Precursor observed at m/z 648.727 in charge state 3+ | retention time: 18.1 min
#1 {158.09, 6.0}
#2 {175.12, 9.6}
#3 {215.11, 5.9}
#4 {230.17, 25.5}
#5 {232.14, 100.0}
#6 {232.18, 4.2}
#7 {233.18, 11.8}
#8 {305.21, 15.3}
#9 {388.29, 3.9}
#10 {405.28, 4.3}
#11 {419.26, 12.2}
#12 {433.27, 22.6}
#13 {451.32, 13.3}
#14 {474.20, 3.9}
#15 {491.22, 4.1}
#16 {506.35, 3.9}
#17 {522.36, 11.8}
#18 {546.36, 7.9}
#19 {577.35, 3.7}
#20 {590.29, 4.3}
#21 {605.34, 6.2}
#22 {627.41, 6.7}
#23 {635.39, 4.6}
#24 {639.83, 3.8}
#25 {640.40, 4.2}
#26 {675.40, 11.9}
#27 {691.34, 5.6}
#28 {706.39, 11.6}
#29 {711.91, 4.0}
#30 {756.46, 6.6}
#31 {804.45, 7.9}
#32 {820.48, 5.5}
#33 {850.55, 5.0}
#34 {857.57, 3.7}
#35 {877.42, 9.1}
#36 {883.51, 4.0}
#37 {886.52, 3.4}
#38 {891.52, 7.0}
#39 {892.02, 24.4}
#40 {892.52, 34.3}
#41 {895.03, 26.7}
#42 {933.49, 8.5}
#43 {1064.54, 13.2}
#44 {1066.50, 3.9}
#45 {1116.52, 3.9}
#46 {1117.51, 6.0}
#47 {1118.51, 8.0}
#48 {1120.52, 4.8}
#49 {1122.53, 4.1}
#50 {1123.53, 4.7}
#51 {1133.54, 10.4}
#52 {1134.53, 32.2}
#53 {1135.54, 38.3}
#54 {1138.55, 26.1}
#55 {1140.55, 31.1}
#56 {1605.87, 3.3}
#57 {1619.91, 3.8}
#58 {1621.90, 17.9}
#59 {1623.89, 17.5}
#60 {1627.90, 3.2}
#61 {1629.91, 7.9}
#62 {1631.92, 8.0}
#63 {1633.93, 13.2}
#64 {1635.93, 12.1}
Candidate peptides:
  [TMTpro]-QLEEEGK[TMTpro]AK[TMTpro]	0.90
Molecular formula: C67[13C]21H149N15[15N]6O26 | Calculated mass: 1943.1509 Da | Intensity explained: 16% | Cleavages seen: 7 of 8 | Taxon: Mus musculus | Precursor neutral mass: 1943.159 Da | Stretches of unproven order: G6-K7
Peak identities: whole tag 305.21 | a1 405.28 | b1 433.27 | y1 451.32 | y4++ 506.35 | y2 522.36 | b2 546.36 | y6++ 635.39 | b3 675.40 | b7++ 711.91 | y8++ 756.46 | b4 804.45 | b5 933.49
Looks chimeric with: [TMTpro]-NWTVSGDGR (2+, m/z 648.34): y1 175.12 | y2 232.14 | y5 491.22 | y6 590.29 | b2 605.34 | y7 691.34 | b3 706.39 | y8 877.42 | b7 1064.54

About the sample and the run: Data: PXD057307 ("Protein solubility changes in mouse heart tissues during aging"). The sample was sourced from Mus musculus. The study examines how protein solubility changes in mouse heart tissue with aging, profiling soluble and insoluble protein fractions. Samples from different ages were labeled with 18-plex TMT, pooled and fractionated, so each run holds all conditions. Recorded for this sample: material: heart tissue; fraction: 31. Proteins were digested with trypsin. Instrument and fragmentation method: Q Exactive HF, HCD.